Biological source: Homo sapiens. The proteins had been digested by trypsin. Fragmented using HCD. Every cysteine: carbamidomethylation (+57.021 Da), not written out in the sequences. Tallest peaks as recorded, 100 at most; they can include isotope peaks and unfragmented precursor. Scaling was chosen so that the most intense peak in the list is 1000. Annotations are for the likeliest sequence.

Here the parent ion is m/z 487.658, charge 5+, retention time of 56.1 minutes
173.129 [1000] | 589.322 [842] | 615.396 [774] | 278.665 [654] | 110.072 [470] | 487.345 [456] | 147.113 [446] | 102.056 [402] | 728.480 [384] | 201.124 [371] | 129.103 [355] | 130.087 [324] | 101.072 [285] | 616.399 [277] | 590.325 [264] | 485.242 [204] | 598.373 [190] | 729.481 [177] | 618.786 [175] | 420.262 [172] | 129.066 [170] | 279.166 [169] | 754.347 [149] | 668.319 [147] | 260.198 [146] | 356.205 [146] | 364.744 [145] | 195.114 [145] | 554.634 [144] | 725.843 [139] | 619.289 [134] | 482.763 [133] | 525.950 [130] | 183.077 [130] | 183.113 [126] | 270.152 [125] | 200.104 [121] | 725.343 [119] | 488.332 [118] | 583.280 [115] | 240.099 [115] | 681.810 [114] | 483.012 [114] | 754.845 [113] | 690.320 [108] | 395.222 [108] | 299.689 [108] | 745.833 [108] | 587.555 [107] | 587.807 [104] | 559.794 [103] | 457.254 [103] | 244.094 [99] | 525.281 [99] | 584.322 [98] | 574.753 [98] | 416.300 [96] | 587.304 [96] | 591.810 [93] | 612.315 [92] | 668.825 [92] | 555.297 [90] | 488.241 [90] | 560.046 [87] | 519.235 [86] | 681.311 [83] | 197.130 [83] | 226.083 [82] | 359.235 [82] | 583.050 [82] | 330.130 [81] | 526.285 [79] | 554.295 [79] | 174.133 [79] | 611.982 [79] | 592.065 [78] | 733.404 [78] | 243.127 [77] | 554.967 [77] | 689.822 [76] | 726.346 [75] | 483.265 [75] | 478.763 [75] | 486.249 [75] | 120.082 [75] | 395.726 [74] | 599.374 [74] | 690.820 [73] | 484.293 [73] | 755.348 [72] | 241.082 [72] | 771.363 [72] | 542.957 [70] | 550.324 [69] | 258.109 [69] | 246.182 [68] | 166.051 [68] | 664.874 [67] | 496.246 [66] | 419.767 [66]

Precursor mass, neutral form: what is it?
2433.254 Da, the result of (m/z minus 1.00728) times 5.

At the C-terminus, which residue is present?
K (lysine).

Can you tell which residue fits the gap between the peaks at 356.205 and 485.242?
A gap of 129.037 fits glutamate (E), residue mass 129.043.

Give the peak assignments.
y(1) 147.11
y(2) 260.20
y(3) 416.30
y(5) 615.40
y(6) 728.48
y(6)^2 364.74
y(9)^2 550.32
b(2) 200.10
b(3) 356.21
b(4) 485.24
b(4)^2 243.13
b(5) 584.32
b(10)^2 618.79
b(11)^2 668.32
b(12)^2 725.34
y(1)-H2O 129.10
y(1)-NH3 130.09
y(5)-NH3 598.37
y(5)-NH3^2 299.69
y(7)-NH3^2 420.26
y(8)-H2O^2 484.29
b(2)-NH3 183.08
a(4) 457.25
Q immonium 101.07
E immonium 102.06
H immonium 110.07
b(4) 13C 486.25
y(5)-NH3 13C 599.37
y(5) 13C 616.40
b(10)^2 13C 619.29
b(11)^2 13C 668.83
b(12)^2 13C 725.84
b(12)^2 13C2 726.35
y(6) 13C 729.48

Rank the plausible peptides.
AQREVEEQHEVNEQLQARIK
Confidence: secure, 99%

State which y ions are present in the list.
y1, y2, y3, y5, y6 and y9.

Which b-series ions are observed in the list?
b2, b3, b4, b5, b10, b11 and b12.

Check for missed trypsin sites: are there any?
The peptide has 2, after R3 and R18.

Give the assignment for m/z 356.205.
At m/z 356.205 the ion is b(3), which denotes the first 3 residues (AQR), charge 1+.